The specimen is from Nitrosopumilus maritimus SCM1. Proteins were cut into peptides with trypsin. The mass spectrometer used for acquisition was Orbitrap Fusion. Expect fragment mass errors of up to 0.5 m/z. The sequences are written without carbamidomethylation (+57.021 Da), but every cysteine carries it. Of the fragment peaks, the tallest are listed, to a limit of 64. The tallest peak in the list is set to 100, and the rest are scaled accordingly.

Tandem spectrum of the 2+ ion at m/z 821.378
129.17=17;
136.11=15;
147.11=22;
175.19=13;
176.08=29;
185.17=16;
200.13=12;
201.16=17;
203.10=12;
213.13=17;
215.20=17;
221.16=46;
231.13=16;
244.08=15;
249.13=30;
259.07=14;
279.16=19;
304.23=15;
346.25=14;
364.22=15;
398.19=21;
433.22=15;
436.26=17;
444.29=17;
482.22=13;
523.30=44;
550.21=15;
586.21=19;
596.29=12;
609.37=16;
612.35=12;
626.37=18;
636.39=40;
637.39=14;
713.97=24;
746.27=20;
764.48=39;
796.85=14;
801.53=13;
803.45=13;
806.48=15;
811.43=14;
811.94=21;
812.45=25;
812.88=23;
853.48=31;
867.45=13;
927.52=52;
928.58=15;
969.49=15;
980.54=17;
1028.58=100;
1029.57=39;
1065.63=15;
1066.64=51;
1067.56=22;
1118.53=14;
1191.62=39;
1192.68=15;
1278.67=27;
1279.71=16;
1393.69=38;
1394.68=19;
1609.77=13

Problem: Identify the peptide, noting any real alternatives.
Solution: FTDSYTYQLSTGMK [0.99]

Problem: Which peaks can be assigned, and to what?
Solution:
147.11 y1
436.26 y4
523.30 y5
636.39 y6
764.48 y7
927.52 y8
1028.58 y9
1191.62 y10
1278.67 y11
1393.69 y12
249.13 b2
364.22 b3
129.17 y1-H2O
231.13 b2-H2O
346.25 b3-H2O
433.22 b4-H2O
596.29 b5-H2O
221.16 a2
586.21 a5
812.45 p-H2O 2+
136.11 imm(Y)
637.39 y6 isotope
928.58 y8 isotope
1029.57 y9 isotope
1192.68 y10 isotope
1279.71 y11 isotope
1394.68 y12 isotope

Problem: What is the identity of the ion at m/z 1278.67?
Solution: Peak m/z 1278.67 -> y11: the last 11 residues (SYTYQLSTGMK), charge 1+.

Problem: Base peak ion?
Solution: At m/z 1028.58: y9, corresponding to the last 9 residues (TYQLSTGMK), charge 1+.

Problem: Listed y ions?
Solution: y1, y4, y5, y6, y7, y8, y9, y10, y11 and y12.